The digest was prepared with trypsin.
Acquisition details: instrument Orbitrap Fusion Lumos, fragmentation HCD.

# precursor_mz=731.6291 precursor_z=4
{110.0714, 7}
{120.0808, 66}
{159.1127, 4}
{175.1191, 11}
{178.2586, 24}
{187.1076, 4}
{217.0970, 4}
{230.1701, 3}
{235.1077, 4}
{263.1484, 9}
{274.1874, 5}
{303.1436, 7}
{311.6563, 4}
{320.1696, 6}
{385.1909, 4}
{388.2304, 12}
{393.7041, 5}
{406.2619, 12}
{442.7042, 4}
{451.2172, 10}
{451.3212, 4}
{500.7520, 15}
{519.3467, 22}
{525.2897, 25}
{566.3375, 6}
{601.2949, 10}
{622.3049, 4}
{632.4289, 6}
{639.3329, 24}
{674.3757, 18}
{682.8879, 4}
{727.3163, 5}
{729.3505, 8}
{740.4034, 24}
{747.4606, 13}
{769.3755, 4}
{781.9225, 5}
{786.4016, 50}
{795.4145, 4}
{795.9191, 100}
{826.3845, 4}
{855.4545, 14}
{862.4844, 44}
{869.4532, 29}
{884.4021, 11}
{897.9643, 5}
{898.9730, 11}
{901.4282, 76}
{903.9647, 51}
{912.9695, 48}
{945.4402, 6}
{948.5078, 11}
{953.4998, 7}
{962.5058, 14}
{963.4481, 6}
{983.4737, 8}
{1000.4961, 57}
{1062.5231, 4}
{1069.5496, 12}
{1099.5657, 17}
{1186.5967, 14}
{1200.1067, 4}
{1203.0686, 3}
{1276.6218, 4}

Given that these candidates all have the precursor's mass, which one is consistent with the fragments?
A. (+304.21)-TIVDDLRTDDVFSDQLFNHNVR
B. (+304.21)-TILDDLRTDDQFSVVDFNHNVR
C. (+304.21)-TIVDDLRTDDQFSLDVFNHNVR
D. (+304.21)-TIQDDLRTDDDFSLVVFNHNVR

(+304.21)-TILDDLRTDDQFSVVDFNHNVR, option B. For the b and y ions, the match counts are 15 for A, 29 for B, 18 for C and 14 for D.

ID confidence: 99%
Ions assigned:
110.07: immonium H
120.08: immonium F
159.11: int SV-CO
175.12: y1
187.11: int SV
217.10: int FS-H2O
235.11: int FS
263.15: y4²⁺
274.19: y2
311.66: y5-NH3²⁺
320.17: y5²⁺
385.19: y6-NH3²⁺
388.23: y3
393.70: y6²⁺
406.26: b1
442.70: y7-NH3²⁺
451.22: y7²⁺
500.75: y8²⁺
519.35: b2
525.29: y4
566.34: b7²⁺
622.30: y5-NH3
632.43: b3
639.33: y5
674.38: b9²⁺
747.46: b4
769.38: y6-NH3
786.40: y6
795.92: b11²⁺
862.48: b5
869.45: b12²⁺
884.40: y7-NH3
901.43: y7
903.96: b13-H2O²⁺
912.97: b13²⁺
953.50: b14-H2O²⁺
962.51: b14²⁺
983.47: y8-NH3
1000.50: y8
1069.55: b16²⁺
1099.57: y9
1186.60: y10
1200.11: b18²⁺
1203.07: y20²⁺